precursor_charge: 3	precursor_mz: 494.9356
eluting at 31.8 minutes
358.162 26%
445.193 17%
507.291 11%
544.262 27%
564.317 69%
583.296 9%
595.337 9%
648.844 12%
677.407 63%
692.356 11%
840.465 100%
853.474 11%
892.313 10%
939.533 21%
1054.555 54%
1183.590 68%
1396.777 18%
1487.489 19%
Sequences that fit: {"VSLEDVYLGTMKK": "very strong, 99%"}
Monoisotopic mass: 1481.7800 Da
Matched intensity: 88%
Cleavages seen: 9 of 12
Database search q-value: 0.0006
Observed mass: 1481.785 Da
Peak identities: 840.47 -> y7, 564.32 -> y5, 1183.59 -> y10, 677.41 -> y6, 1054.56 -> y9, 544.26 -> b5, 358.16 -> int. LED, 939.53 -> y8, 445.19 -> int. SLED, 648.84 -> y11²⁺, 692.36 -> y12²⁺, 507.29 -> y4, 583.30 -> y10-H2O²⁺

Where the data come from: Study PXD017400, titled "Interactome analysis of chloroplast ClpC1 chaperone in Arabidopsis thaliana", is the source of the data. Source organism: Arabidopsis thaliana. Sample conditions: material: rosette leaf, StrepTactin affinity eluate. The protease used was trypsin. Instrument | Q Exactive.